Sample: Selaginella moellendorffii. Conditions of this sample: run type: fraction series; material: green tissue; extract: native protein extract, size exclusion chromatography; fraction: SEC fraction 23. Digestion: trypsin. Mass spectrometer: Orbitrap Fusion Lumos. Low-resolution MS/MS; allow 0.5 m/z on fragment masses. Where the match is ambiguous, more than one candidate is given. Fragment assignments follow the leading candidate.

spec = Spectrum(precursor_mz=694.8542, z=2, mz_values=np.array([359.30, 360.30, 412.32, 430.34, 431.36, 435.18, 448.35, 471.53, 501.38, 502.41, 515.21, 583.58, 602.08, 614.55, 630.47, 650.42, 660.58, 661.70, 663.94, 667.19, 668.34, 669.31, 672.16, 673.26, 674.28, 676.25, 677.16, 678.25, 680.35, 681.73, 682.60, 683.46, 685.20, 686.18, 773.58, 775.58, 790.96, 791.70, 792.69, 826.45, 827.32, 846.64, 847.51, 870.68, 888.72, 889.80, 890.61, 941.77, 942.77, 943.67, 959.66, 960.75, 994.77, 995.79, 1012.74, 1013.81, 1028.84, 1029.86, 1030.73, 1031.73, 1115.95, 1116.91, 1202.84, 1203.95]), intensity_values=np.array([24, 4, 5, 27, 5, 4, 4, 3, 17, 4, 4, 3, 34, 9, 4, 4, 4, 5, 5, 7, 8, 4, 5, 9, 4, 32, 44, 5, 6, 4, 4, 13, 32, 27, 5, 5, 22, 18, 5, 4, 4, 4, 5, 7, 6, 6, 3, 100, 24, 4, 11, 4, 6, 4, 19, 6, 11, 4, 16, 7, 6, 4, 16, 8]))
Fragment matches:
- y9, 941.77
- y12²⁺, 602.08
- y4 or b5-H2O, 430.34
- y3, 359.30
- y9 isotope, 942.77
- b11-H2O, 1012.74
- y5, 501.38
- b11, 1030.73
- y12, 1202.84
- y10, 1028.84
- b10, 959.66
- y6, 614.55
- y12 isotope, 1203.95
- b9-H2O, 870.68
- b11 isotope, 1031.73
- b11-H2O isotope, 1013.81
- b9, 888.72
- y4-H2O, 412.32
- b8, 775.58
- y5 isotope, 502.41
- y10 isotope, 1029.86
- b10 isotope, 960.75
- y3 isotope, 360.30
- b5, 448.35
Top hit: SVSSSPTEIAAPSR, 0.99
Modifications: none
Precursor error: -0.3 ppm
Cleavages seen: 7 of 13
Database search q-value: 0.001
Cleavage: one end was not made by the enzyme
Order not fixed by the main ion series: S1-V2, P6-E8, P12-R14